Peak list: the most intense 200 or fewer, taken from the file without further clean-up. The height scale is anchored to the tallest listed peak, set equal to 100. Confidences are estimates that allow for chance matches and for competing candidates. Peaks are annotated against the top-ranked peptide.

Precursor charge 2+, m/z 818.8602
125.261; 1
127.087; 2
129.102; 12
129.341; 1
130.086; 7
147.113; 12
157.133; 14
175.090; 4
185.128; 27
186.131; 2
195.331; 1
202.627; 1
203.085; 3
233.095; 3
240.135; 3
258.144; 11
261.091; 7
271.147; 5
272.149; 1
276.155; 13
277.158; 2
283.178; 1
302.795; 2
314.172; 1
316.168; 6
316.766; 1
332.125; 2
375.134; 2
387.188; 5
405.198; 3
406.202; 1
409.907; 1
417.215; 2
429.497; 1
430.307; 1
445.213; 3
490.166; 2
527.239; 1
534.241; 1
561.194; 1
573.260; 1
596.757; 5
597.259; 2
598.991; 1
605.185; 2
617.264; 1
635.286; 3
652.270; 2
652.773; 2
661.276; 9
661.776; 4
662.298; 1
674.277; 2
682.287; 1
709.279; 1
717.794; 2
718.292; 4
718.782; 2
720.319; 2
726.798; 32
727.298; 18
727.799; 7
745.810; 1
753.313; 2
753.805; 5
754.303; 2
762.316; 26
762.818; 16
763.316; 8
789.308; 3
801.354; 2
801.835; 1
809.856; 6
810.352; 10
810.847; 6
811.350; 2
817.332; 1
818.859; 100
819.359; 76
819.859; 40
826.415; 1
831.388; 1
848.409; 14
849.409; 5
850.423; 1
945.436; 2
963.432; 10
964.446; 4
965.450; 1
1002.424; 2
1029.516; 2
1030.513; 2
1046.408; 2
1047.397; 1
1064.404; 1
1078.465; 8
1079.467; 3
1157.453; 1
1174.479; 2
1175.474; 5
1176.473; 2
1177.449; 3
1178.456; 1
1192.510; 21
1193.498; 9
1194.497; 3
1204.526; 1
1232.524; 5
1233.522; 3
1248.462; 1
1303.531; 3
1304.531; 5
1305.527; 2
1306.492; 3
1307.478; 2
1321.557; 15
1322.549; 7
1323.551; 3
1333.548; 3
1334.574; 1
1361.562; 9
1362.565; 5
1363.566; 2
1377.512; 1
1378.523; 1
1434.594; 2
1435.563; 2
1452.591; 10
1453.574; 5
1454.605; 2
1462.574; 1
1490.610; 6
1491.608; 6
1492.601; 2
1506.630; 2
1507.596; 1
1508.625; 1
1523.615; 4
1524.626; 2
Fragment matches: 818.86 precursor++, 819.36 precursor++ iso1, 819.86 precursor++ iso2, 726.80 y12++, 185.13 b2, 762.32 y13++, 1192.51 y10, 727.30 y12++ iso1, 762.82 y13++ iso1, 1321.56 y11, 157.13 a2, 848.41 y7, 276.16 y2, 129.10 y1-H2O, 147.11 y1, 258.14 y2-H2O, 810.35 precursor-NH3++, 963.43 y8, 1452.59 y12, 1361.56 b12, 661.28 y11++, 763.32 y13++ iso2, 1078.47 y9, 130.09 y1-NH3, 727.80 y12++ iso2, 261.09 int(ME), 1322.55 y11 iso1, 810.85 precursor-NH3++ iso1, 316.17 b3, 809.86 precursor-H2O++, 1491.61 b13 iso1, 1490.61 b13, 1175.47 y10-NH3, 387.19 y3-H2O, 1232.52 b11, 1362.57 b12 iso1, 849.41 y7 iso1, 1304.53 y11-NH3, 753.81 y13-NH3++, 596.76 y10++, 1523.62 y13, 661.78 y11++ iso1, 175.09 int(AM-CO), 718.29 y12-NH3++, 1303.53 y11-H2O, 405.20 y3, 445.21 b4, 1079.47 y9 iso1, 1323.55 y11 iso2, 635.29 y5, 203.09 int(AM), 233.10 int(ME-CO), 1233.52 b11 iso1, 789.31 b7, 652.77 y11-NH3++, 332.13 int(AME), 811.35 precursor-NH3++ iso2, 417.22 a4, 1176.47 y10-NH3 iso1, 754.30 y13-NH3++ iso1, 753.31 y13-H2O++, 652.27 y11-H2O++, 674.28 b6, 597.26 y10++ iso1, 1435.56 y12-NH3, 1363.57 b12 iso2, 1524.63 y13 iso1, 945.44 y8-H2O, 1305.53 y11-NH3 iso1, 717.79 y12-H2O++, 1492.60 b13 iso2, 186.13 b2 iso1, 277.16 y2 iso1, 375.13 int(MEN), 1002.42 b9, 1434.59 y12-H2O, 406.20 y3 iso1, 534.24 y4, 745.81 b13++, 1204.53 a11, 831.39 y7-NH3
Likeliest peptide: IAMENDDGRTEEEK 0.99
Chemical formula: C64H105N19O29S
Calculated monoisotopic mass: 1635.7046 Da
Precursor mass error: +0.7 ppm
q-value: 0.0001
Order taken from the database: G8-R9

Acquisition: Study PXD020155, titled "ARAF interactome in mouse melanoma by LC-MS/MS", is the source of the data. Sample from Mus musculus. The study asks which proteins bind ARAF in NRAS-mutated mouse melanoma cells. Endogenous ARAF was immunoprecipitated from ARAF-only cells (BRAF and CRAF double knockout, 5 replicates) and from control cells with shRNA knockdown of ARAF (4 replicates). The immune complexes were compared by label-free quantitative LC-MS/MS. Conditions of this sample: strain: NRAS-mutated mouse melanoma cells; material: cultured melanoma cells; medium: HAM F-12 with 10% fetal bovine serum; extract: anti-ARAF immunoprecipitation, on-bead tryptic digest. Digestion of the proteins employed trypsin. Fragmentation by HCD; spectra measured on Q Exactive HF-X.